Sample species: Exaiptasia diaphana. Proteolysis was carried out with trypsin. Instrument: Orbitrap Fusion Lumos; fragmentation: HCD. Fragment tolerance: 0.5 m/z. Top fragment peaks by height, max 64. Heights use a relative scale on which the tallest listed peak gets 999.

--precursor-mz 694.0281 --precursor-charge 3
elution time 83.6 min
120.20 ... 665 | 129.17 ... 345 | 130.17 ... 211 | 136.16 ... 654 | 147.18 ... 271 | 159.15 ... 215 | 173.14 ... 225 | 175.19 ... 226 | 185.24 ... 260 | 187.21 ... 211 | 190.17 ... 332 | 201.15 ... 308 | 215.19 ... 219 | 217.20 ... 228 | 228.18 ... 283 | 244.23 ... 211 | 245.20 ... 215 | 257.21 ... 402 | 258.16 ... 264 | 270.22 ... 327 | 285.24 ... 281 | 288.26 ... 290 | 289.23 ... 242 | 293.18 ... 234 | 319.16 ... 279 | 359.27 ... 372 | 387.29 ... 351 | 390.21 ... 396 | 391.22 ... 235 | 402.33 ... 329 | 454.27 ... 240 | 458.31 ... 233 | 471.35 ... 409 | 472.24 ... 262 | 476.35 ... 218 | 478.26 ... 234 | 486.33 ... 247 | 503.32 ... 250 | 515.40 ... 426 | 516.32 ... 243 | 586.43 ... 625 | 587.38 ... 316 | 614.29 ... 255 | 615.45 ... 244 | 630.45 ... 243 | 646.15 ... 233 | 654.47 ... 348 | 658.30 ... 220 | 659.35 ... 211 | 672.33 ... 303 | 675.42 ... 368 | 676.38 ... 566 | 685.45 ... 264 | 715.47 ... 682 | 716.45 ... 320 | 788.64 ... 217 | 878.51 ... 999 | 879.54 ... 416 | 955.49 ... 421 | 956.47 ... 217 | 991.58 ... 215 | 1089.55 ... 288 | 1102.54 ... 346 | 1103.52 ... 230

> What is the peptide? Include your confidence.
ATDVVQFAQEIYEAILRN - high

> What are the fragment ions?
y2: 289.23
y3: 402.33
y4: 515.40
y5: 586.43
y6: 715.47
y7: 878.51
y8: 991.58
b2: 173.14
b3: 288.26
b4: 387.29
b5: 486.33
b6: 614.29
b10: 1089.55
a5: 458.31
Imm-F: 120.20
Imm-Y: 136.16
y5 iso1: 587.38
y6 iso1: 716.45
y7 iso1: 879.54

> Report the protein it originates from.
AP complex subunit beta (A0A913XV46), residues 924 to 941.

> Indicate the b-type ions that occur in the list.
b2, b3, b4, b5, b6 and b10.